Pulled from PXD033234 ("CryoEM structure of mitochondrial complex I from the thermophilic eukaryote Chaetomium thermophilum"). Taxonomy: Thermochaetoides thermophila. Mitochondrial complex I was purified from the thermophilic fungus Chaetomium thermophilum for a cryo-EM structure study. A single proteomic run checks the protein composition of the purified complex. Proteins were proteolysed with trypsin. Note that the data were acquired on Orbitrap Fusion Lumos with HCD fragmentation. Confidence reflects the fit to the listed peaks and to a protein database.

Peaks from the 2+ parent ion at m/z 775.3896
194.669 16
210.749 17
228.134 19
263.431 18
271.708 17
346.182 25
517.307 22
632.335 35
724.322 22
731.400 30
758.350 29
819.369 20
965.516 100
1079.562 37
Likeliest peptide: LNDQNPHVDQTLR
How sure: almost certain, 99%
Lower-ranked matches: none
Chemical formula: C64H104N22O23
Calculated mass: 1548.7645 Da
Mass error: +0.1 ppm
Intensity explained: 65%
Source protein: Phospholipid-transporting ATPase (CTHT_0024690, G0S5L6)
Location: 786-798
Taxon: Chaetomium thermophilum
Order taken from the database: L1-N2, D3-Q4, P6-H7, Q10-R13
Fragment matches:
mz,ion
228.134,b2
517.307,y4
632.335,y5
731.400,y6
819.369,b7
965.516,y8
1079.562,y9